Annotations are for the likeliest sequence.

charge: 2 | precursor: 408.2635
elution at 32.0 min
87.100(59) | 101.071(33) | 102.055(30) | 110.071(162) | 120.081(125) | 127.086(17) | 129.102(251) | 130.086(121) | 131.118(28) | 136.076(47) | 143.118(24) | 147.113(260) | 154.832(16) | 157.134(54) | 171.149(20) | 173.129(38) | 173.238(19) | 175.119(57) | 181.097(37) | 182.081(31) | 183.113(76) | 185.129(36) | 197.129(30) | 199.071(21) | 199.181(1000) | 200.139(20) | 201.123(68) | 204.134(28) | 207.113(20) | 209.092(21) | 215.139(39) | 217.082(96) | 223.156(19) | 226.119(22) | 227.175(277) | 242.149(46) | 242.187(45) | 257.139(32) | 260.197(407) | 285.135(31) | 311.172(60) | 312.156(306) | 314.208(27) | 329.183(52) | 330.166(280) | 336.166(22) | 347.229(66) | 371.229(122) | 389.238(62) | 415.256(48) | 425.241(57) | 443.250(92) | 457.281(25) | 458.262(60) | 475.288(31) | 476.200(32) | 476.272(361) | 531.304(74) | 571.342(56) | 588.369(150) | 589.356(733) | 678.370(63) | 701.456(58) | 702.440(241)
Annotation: 147.113 -> y1+ +K; 260.197 -> y2+ +L; 389.238 -> y3+ +E; 476.272 -> y4+ +S; 589.356 -> y5+ +I; 702.440 -> y6+ +I; 227.175 -> b2+ +II; 129.102 -> y1-H2O+; 130.086 -> y1-NH3+; 242.187 -> y2-H2O+; 371.229 -> y3-H2O+; 458.262 -> y4-H2O+; 571.342 -> y5-H2O+; 199.181 -> a2+; 173.129 -> internal IS-CO; 183.113 -> internal IS-H2O; 199.071 -> internal SE-H2O; 201.123 -> internal IS; 217.082 -> internal SE; 312.156 -> internal ISE-H2O; 314.208 -> internal IIS; 330.166 -> internal ISE; 443.250 -> internal IISE; 102.055 -> Imm-E
Best candidate: IIISELK
Posterior probability: 0.60
Other contenders: LLISEIK (0.35)
I/L variants: identical fragment masses.
Measured neutral mass: 814.512 Da
Likely co-fragmented peptide: GGLLQSIK, 2+, precursor 408.25. Ions: 347.229 -> y3+; 475.288 -> y4+; 588.369 -> y5+; 701.456 -> y6+

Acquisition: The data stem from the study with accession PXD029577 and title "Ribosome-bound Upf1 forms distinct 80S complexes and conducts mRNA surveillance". The sample originates from Saccharomyces cerevisiae. RNase I-digested lysates; anti-FLAG immunopurification of ribosomes; sucrose cushion pelleting; short SDS-PAGE, in-gel trypsin digestion; nanoLC C18 reversed-phase, 60 min gradient; data-dependent HCD MS/MS on Orbitrap Fusion Lumos or Q Exactive. Conditions of this sample: method: Orbitrap Fusion Lumos, C-terminal FLAG tag dataset. The protease used was trypsin.